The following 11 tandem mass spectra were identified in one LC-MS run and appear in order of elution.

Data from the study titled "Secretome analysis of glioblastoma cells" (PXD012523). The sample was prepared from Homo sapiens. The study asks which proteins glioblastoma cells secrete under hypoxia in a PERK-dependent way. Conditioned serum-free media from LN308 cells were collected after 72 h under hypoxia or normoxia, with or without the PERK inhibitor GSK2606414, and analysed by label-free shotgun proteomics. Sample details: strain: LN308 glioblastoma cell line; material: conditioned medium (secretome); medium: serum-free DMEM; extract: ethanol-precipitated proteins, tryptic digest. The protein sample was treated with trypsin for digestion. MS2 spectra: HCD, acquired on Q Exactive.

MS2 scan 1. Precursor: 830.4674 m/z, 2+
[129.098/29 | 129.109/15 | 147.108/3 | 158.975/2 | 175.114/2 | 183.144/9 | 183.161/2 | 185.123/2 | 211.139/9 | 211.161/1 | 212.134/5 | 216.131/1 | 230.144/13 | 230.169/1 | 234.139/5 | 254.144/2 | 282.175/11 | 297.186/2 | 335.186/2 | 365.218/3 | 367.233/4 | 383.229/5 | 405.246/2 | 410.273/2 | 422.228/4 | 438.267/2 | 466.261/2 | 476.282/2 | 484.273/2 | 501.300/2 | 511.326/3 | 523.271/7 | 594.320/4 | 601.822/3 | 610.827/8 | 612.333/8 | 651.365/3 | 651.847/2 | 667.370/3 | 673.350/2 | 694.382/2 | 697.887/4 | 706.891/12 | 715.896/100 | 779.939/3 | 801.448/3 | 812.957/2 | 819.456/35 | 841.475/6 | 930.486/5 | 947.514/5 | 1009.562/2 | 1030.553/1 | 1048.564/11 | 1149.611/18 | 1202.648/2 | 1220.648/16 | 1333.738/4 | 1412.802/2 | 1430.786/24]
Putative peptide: TKPLATTQPAKTSTSK
Reliability: 99%
Explained intensity: 66%; Bonds covered: 11 of 15; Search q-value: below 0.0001; Protein's organism: Homo sapiens
Ions assigned: 216.131 -> y2-18 | 383.229 -> int PLAT | 410.273 -> int KPLA | 422.228 -> y4 | 484.273 -> int PLATT | 511.326 -> b5 | 523.271 -> y5 | 601.822 -> y12-18(2+) | 610.827 -> y12(2+) | 612.333 -> int PLATTQ | 651.365 -> y6 | 667.370 -> y13(2+) | 706.891 -> y14-18(2+) | 715.896 -> y14(2+) | 779.939 -> y15(2+) | 801.448 -> y8-18 | 819.456 -> y8 | 841.475 -> b8 | 930.486 -> y9-17 | 947.514 -> y9 | 1009.562 -> b10 | 1030.553 -> y10-18 | 1048.564 -> y10 | 1149.611 -> y11 | 1202.648 -> y12-18 | 1220.648 -> y12 | 1333.738 -> y13 | 1430.786 -> y14

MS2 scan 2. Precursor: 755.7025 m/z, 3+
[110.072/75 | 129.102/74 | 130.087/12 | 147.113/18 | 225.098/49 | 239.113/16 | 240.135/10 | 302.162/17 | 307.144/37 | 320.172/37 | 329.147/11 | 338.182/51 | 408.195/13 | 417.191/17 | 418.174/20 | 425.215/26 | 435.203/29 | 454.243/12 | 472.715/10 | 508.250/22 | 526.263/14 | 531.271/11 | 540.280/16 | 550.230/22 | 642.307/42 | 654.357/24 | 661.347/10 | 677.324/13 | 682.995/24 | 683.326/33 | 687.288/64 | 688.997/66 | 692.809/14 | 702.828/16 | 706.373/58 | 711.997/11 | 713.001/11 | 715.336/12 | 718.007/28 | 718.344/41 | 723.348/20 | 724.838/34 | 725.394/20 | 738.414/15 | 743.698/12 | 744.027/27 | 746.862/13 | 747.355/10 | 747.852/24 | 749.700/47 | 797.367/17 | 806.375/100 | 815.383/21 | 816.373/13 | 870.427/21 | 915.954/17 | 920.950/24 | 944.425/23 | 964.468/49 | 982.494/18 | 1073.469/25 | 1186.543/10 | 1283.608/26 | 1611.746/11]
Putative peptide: LSHSTKPSGSPLEEKHDQC[Carbamidomethyl]K
Reliability: 99%
Explained intensity: 75%; Bonds covered: 16 of 19; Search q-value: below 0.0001; Protein's organism: Homo sapiens
Ions assigned: 110.072 -> imm. H | 129.102 -> y1-18 | 130.087 -> y1-17 | 147.113 -> y1 | 225.098 -> int SH | 307.144 -> y2 | 320.172 -> b3-18 | 329.147 -> int PSGS | 338.182 -> b3 | 408.195 -> y6(2+) | 417.191 -> y3-18 | 418.174 -> y3-17 | 425.215 -> b4 | 435.203 -> y3 | 454.243 -> int HSTK | 472.715 -> y7(2+) | 508.250 -> b5-18 | 526.263 -> b5 | 531.271 -> b11-18(2+) | 540.280 -> b11(2+) | 550.230 -> y4 | 642.307 -> y10(2+) | 654.357 -> b6 | 661.347 -> b13(2+) | 687.288 -> y5 | 688.997 -> y18(3+) | 718.007 -> y19(3+) | 718.344 -> y19(3+) isotope | 749.700 -> parent-18(3+) | 797.367 -> y6-18 | 806.375 -> y14(2+) | 815.383 -> y6 | 870.427 -> y15(2+) | 915.954 -> b17(2+) | 920.950 -> y16(2+) | 944.425 -> y7 | 964.468 -> y17(2+) | 982.494 -> b10 | 1073.469 -> y8 | 1186.543 -> y9 | 1283.608 -> y10 | 1611.746 -> y14

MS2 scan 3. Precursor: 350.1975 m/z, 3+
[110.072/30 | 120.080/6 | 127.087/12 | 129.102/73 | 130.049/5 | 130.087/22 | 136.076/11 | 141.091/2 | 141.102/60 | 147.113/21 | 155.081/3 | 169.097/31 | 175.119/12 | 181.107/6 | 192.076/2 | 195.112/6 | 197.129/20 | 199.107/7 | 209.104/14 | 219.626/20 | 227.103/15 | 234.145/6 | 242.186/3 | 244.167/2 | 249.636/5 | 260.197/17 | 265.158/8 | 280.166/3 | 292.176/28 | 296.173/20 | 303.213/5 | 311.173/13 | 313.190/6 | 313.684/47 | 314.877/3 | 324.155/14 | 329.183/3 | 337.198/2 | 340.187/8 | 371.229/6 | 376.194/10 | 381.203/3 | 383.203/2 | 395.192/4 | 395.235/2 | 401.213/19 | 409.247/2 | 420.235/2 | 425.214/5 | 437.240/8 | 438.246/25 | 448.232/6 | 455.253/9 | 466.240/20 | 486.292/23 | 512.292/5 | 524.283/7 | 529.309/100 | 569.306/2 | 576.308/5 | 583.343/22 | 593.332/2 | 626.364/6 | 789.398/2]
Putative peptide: [Acetyl]-SKAHPPELK
Reliability: 99%
Explained intensity: 40%; Bonds covered: 6 of 8; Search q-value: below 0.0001
Ions assigned: 110.072 -> imm. H | 129.102 -> y1-18 | 130.049 -> b1 | 130.087 -> y1-17 | 147.113 -> y1 | 242.186 -> y2-18 | 260.197 -> y2 | 292.176 -> y5(2+) | 311.173 -> b3-18 | 324.155 -> int PPE | 329.183 -> b3 | 337.198 -> int KAH | 340.187 -> int PEL | 371.229 -> y3-18 | 437.240 -> int PPEL | 438.246 -> a4 | 448.232 -> b4-18 | 466.240 -> b4 | 486.292 -> y4 | 583.343 -> y5 | 789.398 -> b7

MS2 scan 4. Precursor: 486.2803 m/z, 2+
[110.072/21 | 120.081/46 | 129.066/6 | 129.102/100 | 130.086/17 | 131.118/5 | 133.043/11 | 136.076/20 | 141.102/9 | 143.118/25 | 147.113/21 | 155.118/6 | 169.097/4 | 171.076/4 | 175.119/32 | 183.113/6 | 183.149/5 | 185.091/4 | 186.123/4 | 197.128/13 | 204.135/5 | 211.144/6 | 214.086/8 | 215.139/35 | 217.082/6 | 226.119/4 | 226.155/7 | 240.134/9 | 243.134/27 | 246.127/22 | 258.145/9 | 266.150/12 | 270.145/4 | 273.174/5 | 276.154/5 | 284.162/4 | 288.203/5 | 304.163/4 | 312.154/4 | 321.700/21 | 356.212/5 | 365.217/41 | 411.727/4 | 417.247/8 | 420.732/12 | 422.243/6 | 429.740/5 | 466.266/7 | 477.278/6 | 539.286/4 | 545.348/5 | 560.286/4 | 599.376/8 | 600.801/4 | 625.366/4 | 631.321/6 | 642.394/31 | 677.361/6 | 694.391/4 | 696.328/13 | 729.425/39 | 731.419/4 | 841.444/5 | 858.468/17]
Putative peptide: IESPKLER
Reliability: 99%
Explained intensity: 37%; Bonds covered: 7 of 7; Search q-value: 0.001; Protein's organism: Homo sapiens
Ions assigned: 175.119 -> y1 | 215.139 -> a2 | 243.134 -> b2 | 273.174 -> y4(2+) | 304.163 -> y2 | 312.154 -> b3-18 | 321.700 -> y5(2+) | 356.212 -> y6-18(2+) | 365.217 -> y6(2+) | 417.247 -> y3 | 420.732 -> y7-18(2+) | 429.740 -> y7(2+) | 477.278 -> parent-18(2+) | 625.366 -> y5-17 | 642.394 -> y5 | 729.425 -> y6 | 841.444 -> y7-17 | 858.468 -> y7

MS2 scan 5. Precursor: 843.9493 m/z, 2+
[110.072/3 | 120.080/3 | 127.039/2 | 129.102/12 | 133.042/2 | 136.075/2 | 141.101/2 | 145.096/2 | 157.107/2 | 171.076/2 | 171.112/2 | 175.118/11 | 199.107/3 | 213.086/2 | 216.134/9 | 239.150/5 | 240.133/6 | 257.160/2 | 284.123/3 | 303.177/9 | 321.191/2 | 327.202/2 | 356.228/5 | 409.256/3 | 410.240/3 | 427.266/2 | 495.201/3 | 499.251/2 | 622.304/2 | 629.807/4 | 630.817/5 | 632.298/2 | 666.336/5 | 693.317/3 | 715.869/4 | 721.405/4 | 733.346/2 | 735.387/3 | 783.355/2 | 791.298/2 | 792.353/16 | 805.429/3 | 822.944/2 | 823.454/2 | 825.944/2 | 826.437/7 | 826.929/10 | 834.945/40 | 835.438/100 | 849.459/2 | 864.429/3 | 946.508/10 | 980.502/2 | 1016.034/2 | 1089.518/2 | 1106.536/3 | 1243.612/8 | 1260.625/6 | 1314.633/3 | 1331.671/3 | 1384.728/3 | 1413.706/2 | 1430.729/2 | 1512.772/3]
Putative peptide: QKVAPLGEEFREGAR
Reliability: 99%
Explained intensity: 65%; Bonds covered: 7 of 14; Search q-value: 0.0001; Protein's organism: Bos taurus
Ions assigned: 120.080 -> imm. F | 157.107 -> y1-18 | 171.112 -> int VA | 175.118 -> y1 | 239.150 -> b2-18 | 240.133 -> b2-17 | 257.160 -> b2 | 303.177 -> y3 | 356.228 -> b3 | 409.256 -> b4-18 | 410.240 -> b4-17 | 427.266 -> b4 | 622.304 -> y11-17(2+) | 630.817 -> y11(2+) | 666.336 -> y12(2+) | 715.869 -> y13(2+) | 735.387 -> y6 | 823.454 -> b8 | 834.945 -> parent-18(2+) | 835.438 -> parent-17(2+) | 864.429 -> y7 | 1243.612 -> y11-17 | 1260.625 -> y11 | 1314.633 -> y12-17 | 1331.671 -> y12 | 1384.728 -> b12 | 1413.706 -> y13-17 | 1430.729 -> y13 | 1512.772 -> b14

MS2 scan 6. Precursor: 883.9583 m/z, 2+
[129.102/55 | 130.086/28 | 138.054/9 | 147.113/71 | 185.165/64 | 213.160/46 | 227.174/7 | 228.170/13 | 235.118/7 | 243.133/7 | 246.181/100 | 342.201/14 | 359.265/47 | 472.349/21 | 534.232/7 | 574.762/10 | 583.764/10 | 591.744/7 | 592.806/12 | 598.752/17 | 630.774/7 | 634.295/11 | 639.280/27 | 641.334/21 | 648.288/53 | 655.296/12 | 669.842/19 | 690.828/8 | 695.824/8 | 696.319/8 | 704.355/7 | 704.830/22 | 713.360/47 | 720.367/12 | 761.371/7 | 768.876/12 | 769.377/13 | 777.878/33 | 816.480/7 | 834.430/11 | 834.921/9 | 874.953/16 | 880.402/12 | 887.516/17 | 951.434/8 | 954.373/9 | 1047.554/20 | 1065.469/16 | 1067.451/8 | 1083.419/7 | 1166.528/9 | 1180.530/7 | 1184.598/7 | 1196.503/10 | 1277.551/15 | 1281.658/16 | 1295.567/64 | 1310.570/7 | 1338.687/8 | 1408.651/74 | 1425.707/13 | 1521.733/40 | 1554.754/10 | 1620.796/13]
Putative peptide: VIESGPHC[Carbamidomethyl]ANTEIIVK
Reliability: 99%
Explained intensity: 90%; Bonds covered: 15 of 15; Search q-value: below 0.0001; Protein's organism: Homo sapiens
Ions assigned: 129.102 -> y1-18 | 130.086 -> y1-17 | 147.113 -> y1 | 185.165 -> a2 | 213.160 -> b2 | 227.174 -> int II | 228.170 -> y2-18 | 235.118 -> int PH | 243.133 -> int IE | 246.181 -> y2 | 342.201 -> b3 | 359.265 -> y3 | 472.349 -> y4 | 574.762 -> b11-18(2+) | 583.764 -> b11(2+) | 592.806 -> y10(2+) | 639.280 -> b12-18(2+) | 641.334 -> y11(2+) | 648.288 -> b12(2+) | 669.842 -> y12(2+) | 695.824 -> b13-18(2+) | 696.319 -> b13-17(2+) | 704.355 -> y13-18(2+) | 704.830 -> b13(2+) | 713.360 -> y13(2+) | 720.367 -> b7 | 761.371 -> b14(2+) | 768.876 -> y14-18(2+) | 769.377 -> y14-17(2+) | 777.878 -> y14(2+) | 816.480 -> y7 | 834.430 -> y15(2+) | 874.953 -> parent-18(2+) | 880.402 -> b8 | 887.516 -> y8 | 951.434 -> b9 | 1047.554 -> y9 | 1065.469 -> b10 | 1166.528 -> b11 | 1184.598 -> y10 | 1277.551 -> b12-18 | 1281.658 -> y11 | 1295.567 -> b12 | 1338.687 -> y12 | 1408.651 -> b13 | 1425.707 -> y13 | 1521.733 -> b14 | 1554.754 -> y14 | 1620.796 -> b15

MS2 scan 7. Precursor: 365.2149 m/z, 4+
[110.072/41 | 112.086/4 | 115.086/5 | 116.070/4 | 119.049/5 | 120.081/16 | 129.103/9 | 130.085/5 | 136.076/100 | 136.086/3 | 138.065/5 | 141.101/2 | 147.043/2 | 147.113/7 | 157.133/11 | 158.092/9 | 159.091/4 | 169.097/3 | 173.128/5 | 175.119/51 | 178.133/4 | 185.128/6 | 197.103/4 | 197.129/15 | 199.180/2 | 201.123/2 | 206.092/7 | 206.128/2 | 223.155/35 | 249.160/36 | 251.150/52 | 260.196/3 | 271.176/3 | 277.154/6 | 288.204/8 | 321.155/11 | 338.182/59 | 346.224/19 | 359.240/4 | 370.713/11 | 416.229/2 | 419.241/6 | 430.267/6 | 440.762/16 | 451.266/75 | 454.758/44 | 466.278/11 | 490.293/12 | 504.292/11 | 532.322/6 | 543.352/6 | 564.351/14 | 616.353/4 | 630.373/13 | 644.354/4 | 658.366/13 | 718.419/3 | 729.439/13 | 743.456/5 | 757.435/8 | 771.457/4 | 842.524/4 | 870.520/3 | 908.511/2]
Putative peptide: HLLYGRPAVLYR
Reliability: 99%
Explained intensity: 69%; Bonds covered: 8 of 11; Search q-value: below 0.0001; Protein's organism: Homo sapiens
Ions assigned: 110.072 -> imm. H | 112.086 -> imm. R-17 | 136.076 -> imm. Y | 141.101 -> int PA-28 | 158.092 -> y1-17 | 169.097 -> int PA | 175.119 -> y1 | 223.155 -> a2 | 249.160 -> int LY-28 | 251.150 -> b2 | 277.154 -> int LY | 321.155 -> y2-17 | 338.182 -> y2 | 346.224 -> b3-18 | 370.713 -> b6(2+) | 419.241 -> b7(2+) | 451.266 -> y3 | 454.758 -> b8(2+) | 466.278 -> y8(2+) | 504.292 -> b9(2+) | 532.322 -> y4-18 | 718.419 -> y6 | 908.511 -> b8

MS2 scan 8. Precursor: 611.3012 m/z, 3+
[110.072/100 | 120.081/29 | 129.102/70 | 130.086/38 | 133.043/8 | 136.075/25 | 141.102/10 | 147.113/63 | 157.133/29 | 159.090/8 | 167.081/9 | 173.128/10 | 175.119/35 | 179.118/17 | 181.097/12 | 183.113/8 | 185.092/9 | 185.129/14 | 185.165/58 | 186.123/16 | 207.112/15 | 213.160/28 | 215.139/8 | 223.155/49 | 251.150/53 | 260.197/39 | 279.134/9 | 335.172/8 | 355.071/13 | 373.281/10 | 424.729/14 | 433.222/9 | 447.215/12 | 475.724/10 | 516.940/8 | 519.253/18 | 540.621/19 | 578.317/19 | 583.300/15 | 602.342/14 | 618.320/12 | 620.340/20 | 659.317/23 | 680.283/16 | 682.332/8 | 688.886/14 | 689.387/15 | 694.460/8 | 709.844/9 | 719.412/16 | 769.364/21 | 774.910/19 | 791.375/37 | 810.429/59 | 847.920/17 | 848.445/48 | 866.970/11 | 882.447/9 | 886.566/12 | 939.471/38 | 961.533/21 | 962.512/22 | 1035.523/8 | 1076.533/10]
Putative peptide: HLYTSGPHGLSSC[Carbamidomethyl]FLR
Reliability: 99%
Explained intensity: 35%; Bonds covered: 10 of 15; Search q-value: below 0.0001; Protein's organism: Homo sapiens
Ions assigned: 110.072 -> imm. H | 120.081 -> imm. F | 133.043 -> imm. C(cam) | 136.075 -> imm. Y | 175.119 -> y1 | 223.155 -> a2 | 251.150 -> b2 | 447.215 -> b8(2+) | 475.724 -> b9(2+) | 659.317 -> b6 | 682.332 -> y5 | 709.844 -> y13(2+) | 769.364 -> y6 | 791.375 -> y14(2+) | 847.920 -> y15(2+) | 882.447 -> y7 | 939.471 -> y8 | 1076.533 -> y9

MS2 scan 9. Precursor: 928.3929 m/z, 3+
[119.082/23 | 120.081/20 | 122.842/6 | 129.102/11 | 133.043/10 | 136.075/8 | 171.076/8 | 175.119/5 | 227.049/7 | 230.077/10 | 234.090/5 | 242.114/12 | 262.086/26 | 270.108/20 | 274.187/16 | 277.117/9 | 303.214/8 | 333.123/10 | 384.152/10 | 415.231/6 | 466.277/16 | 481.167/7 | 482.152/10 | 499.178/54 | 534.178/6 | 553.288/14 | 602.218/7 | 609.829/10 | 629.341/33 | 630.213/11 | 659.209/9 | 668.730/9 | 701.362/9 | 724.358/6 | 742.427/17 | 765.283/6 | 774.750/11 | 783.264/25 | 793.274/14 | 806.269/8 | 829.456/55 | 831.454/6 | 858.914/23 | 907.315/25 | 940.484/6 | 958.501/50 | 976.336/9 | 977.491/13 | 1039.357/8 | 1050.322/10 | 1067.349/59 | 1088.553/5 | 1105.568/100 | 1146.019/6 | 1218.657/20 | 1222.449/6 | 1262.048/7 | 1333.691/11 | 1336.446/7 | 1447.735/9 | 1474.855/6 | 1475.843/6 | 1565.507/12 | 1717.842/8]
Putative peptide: TC[Carbamidomethyl]AC[Carbamidomethyl]HYNC[Carbamidomethyl]PGDNDIFESLYYRK
Reliability: 99%
Explained intensity: 81%; Bonds covered: 17 of 21; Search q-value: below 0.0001; Protein's organism: Homo sapiens
Ions assigned: 120.081 -> imm. F | 129.102 -> y1-18 | 133.043 -> imm. C(cam) | 136.075 -> imm. Y | 230.077 -> int DN | 234.090 -> a2 | 262.086 -> b2 | 270.108 -> int PGD | 277.117 -> int FE | 303.214 -> y2 | 333.123 -> b3 | 384.152 -> int PGDN | 415.231 -> y6(2+) | 466.277 -> y3 | 499.178 -> int PGDND | 534.178 -> b8(2+) | 553.288 -> y8(2+) | 602.218 -> a5 | 609.829 -> y9(2+) | 629.341 -> y4 | 630.213 -> b5 | 668.730 -> b11(2+) | 724.358 -> y11(2+) | 742.427 -> y5 | 765.283 -> a6 | 774.750 -> b13-17(2+) | 783.264 -> b13(2+) | 793.274 -> b6 | 829.456 -> y6 | 858.914 -> y14(2+) | 907.315 -> b7 | 940.484 -> y7-18 | 958.501 -> y7 | 1039.357 -> a8 | 1050.322 -> b8-17 | 1067.349 -> b8 | 1105.568 -> y8 | 1146.019 -> y18(2+) | 1218.657 -> y9 | 1333.691 -> y10 | 1336.446 -> b11 | 1447.735 -> y11 | 1565.507 -> b13

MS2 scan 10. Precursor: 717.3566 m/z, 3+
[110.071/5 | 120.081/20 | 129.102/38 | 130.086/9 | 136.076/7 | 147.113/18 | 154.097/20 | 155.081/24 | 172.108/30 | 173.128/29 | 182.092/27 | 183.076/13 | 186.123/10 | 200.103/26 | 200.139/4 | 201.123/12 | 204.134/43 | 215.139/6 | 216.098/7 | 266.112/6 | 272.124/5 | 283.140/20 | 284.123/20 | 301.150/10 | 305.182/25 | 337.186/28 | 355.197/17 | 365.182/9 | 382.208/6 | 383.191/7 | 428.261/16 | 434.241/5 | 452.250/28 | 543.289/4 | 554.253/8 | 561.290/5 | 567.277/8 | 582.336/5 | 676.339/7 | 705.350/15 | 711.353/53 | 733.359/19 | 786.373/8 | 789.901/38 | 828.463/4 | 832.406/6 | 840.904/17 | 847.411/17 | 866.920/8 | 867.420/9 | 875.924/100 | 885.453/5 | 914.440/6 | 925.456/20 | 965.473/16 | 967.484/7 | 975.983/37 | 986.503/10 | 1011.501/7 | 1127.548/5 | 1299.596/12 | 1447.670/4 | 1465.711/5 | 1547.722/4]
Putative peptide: QATVGDINTERPGMLDFTGK
Reliability: 99%
Explained intensity: 79%; Bonds covered: 15 of 19; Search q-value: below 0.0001; Protein's organism: Homo sapiens
Ions assigned: 120.081 -> imm. F | 129.102 -> y1-18 | 130.086 -> y1-17 | 147.113 -> y1 | 155.081 -> int PG | 172.108 -> a2 | 173.128 -> int TV-28 | 182.092 -> b2-18 | 183.076 -> b2-17 | 186.123 -> y2-18 | 200.103 -> b2 | 201.123 -> int TV | 204.134 -> y2 | 216.098 -> int NT | 272.124 -> int VGD | 283.140 -> b3-18 | 284.123 -> b3-17 | 301.150 -> b3 | 305.182 -> y3 | 382.208 -> b4-18 | 383.191 -> b4-17 | 434.241 -> y4-18 | 452.250 -> y4 | 554.253 -> b6-18 | 561.290 -> y10(2+) | 567.277 -> y5 | 676.339 -> y12(2+) | 711.353 -> parent-18(3+) | 733.359 -> y13(2+) | 789.901 -> y14(2+) | 840.904 -> b16-18(2+) | 847.411 -> y15(2+) | 866.920 -> y16-18(2+) | 867.420 -> y16-18(2+) isotope | 875.924 -> y16(2+) | 914.440 -> b17-18(2+) | 925.456 -> y17(2+) | 965.473 -> y9 | 975.983 -> y18(2+) | 1011.501 -> y19(2+) | 1465.711 -> y13

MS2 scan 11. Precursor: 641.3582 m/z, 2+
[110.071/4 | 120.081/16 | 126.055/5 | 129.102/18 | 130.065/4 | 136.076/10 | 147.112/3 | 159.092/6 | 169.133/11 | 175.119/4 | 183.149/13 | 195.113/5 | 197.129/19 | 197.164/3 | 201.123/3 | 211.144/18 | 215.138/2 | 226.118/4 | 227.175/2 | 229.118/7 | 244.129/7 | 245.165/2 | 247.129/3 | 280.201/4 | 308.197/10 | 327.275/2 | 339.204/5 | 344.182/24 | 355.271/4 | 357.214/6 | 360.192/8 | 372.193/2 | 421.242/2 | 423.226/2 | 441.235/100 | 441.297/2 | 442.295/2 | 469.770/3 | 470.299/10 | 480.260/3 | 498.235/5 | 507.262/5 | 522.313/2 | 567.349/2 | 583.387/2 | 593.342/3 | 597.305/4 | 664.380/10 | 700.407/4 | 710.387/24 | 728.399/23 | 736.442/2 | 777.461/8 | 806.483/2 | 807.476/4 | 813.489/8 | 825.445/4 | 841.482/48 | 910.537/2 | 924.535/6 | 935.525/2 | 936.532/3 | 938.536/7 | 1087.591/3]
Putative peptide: [Gln->pyro-Glu]-QFIDKLLPPID
Reliability: 99%
Explained intensity: 66%; Bonds covered: 5 of 10; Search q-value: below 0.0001; Protein's organism: Homo sapiens
Ions assigned: 120.081 -> imm. F | 183.149 -> int LP-28 | 195.113 -> int PP | 211.144 -> int LP | 227.175 -> int LL | 229.118 -> y2-18 | 244.129 -> int DK | 247.129 -> y2 | 308.197 -> int LPP | 344.182 -> y3 | 355.271 -> int KLL | 357.214 -> int IDK | 372.193 -> b3 | 421.242 -> b7(2+) | 423.226 -> y4-18 | 441.235 -> y4 | 469.770 -> b8(2+) | 470.299 -> int IDKL | 597.305 -> b5-18 | 700.407 -> a6 | 710.387 -> b6-18 | 728.399 -> b6 | 813.489 -> a7 | 841.482 -> b7 | 910.537 -> a8 | 938.536 -> b8